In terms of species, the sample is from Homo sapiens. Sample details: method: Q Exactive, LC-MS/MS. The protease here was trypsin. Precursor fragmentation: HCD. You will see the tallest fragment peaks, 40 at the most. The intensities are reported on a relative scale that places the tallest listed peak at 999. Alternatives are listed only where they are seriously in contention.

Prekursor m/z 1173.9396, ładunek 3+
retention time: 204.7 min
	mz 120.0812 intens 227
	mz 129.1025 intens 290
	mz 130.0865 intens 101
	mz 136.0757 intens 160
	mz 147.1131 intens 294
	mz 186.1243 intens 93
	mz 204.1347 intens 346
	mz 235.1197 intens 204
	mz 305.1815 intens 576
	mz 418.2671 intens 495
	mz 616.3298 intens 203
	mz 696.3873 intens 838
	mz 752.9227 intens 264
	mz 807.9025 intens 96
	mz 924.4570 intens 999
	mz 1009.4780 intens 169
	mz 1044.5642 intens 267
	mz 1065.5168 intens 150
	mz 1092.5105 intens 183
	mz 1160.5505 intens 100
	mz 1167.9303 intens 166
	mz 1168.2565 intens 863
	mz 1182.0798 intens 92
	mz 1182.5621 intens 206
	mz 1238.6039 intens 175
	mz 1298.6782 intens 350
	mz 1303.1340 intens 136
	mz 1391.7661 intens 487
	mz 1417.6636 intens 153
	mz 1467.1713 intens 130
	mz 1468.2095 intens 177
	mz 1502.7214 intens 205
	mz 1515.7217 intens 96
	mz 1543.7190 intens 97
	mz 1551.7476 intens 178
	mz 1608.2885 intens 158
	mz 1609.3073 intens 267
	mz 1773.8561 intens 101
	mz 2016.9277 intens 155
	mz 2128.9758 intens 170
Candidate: ERSIYFQPPSFYVSAQDLPHIENGGVAVLTGK
Reliability: very likely
Explained intensity: 79% | Backbone bonds with an ion: 12 of 31 | From protein: Apoptosis-inducing factor 1, mitochondrial (AIFM1, O95831) | Protein positions: 200-231 | Precursor neutral mass: 3518.797 Da | Stretches of unproven order: E1-Q7, P8-Y12, S14-D17, P19-H20, N23-V28
Assignments: 147.1131 y1, 204.1347 y2, 305.1815 y3, 418.2671 y4, 1044.5642 y11, 1391.7661 y14, 696.3873 y14++, 752.9227 y15++, 1298.6782 y25++, 924.4570 b7, 1515.7217 b12, 807.9025 b13++, 1182.0798 b20++, 1238.6039 b21++, 1303.1340 b22++, 1551.7476 b28++, 1608.2885 b29++, 129.1025 y1-H2O, 130.0865 y1-NH3, 186.1243 y2-H2O, 1609.3073 y30-NH3++, 235.1197 b4-NH3++, 1167.9303 precursor-H2O+++, 1168.2565 precursor-NH3+++, 120.0812 imm F, 136.0757 imm Y